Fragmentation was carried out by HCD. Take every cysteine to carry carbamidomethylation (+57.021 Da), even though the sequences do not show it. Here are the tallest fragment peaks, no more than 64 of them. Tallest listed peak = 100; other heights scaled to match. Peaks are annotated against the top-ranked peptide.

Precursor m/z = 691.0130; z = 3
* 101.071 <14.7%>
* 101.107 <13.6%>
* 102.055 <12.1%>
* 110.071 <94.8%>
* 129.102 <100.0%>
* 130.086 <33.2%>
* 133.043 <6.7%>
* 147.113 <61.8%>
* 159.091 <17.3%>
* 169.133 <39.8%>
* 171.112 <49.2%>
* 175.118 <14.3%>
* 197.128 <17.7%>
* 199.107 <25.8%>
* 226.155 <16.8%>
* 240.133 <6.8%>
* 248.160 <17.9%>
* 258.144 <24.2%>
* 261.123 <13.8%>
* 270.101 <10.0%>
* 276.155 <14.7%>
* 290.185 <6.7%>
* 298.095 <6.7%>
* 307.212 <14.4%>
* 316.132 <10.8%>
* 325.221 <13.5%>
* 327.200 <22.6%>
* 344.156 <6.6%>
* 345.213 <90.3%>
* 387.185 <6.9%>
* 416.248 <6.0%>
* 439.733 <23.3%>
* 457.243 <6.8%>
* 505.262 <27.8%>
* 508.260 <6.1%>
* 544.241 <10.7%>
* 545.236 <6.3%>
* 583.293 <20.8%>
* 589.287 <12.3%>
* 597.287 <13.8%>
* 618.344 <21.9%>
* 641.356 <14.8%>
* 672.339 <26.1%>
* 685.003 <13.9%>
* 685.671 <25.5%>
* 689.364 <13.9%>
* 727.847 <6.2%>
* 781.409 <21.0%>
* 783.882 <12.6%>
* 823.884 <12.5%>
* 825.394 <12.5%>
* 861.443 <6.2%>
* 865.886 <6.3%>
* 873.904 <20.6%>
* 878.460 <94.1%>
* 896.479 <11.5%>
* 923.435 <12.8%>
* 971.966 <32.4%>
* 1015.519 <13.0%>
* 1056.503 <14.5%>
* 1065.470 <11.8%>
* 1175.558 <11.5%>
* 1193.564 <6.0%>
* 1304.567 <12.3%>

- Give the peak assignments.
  {"101.071": "imm. Q", "101.107": "a1", "102.055": "imm. E", "110.071": "imm. H", "129.102": "y1-H2O", "130.086": "y1-NH3", "133.043": "imm. C(cam)", "147.113": "y1", "169.133": "internal PV-CO", "197.128": "internal PV", "226.155": "b2", "258.144": "y2-H2O", "261.123": "internal PY", "270.101": "internal CH-CO", "276.155": "y2", "298.095": "internal CH", "307.212": "b3-H2O", "325.221": "b3", "344.156": "internal TNQ", "387.185": "y3-NH3", "439.733": "y7 2+", "505.262": "y4", "508.260": "y8 2+", "597.287": "b10 2+", "618.344": "y5", "685.003": "precursor-H2O 3+", "781.409": "y6", "783.882": "b13 2+", "825.394": "b14-H2O 2+", "861.443": "y7-NH3", "873.904": "y14 2+", "878.460": "y7", "896.479": "b8", "923.435": "y15 2+", "971.966": "y16 2+", "1015.519": "y8", "1056.503": "b9", "1175.558": "y9", "1193.564": "b10"}

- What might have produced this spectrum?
  KPVTNQVECHPYLTQEK
P(correct): 99%
Other contenders: -

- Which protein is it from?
  Aldo-keto reductase family 1 member B10 (AKR1B10, O60218), residues 179 to 195; number of other genes with the same peptide: 1.